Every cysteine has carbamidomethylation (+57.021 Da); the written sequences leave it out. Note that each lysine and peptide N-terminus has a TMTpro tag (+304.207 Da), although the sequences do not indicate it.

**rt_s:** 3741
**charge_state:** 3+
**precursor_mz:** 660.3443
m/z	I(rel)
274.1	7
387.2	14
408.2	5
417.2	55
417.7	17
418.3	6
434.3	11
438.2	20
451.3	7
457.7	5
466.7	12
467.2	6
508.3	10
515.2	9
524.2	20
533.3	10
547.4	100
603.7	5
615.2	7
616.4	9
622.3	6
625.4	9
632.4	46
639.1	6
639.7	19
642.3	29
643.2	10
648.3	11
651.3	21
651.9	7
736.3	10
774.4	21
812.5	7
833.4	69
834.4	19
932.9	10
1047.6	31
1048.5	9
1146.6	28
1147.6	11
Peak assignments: y(3)+ +PDR (387.2), y(6)+ +PDH (736.3), y(7)+ +P (833.4), y(7)++ (417.2), y(8)++ +V (466.7), y(11)++ +TGD (603.7), b(2)+ +LD (533.3), b(4)+ +QL (774.4), b(5)++ +T (438.2), b(8)+ +GDV (1146.6), y(7)-H2O++ (408.2), y(8)-H2O++ (457.7), b(7)+ or y(9)+ (1047.6), y(7)+ 13C (834.4), b(8)+ 13C (1147.6)
ID: LDQLTGDVPPDHPDR 0.99
Molecular formula: C79[13C]7H136N22[15N]2O29 | Theoretical neutral mass: 1978.0081 Da | Mass error: +1.5 ppm | Bond coverage: 7 of 14 | Protein: Aminotransferase, DegT family (KY5_6967c, A0A291QKK9) | Observed mass: 1978.011 Da | Residues whose order the peaks leave open: L1-D2, Q3-L4, G6-D7, P10-H12, P13-R15

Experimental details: Biological source: Streptomyces formicae. Conditions of this sample: material: whole-cell biomass; medium: SFM agar; time: 5 days growth. The proteins underwent trypsin digestion. MS/MS on Orbitrap Eclipse, fragmentation by CID. Expect fragment mass errors of up to 0.5 m/z.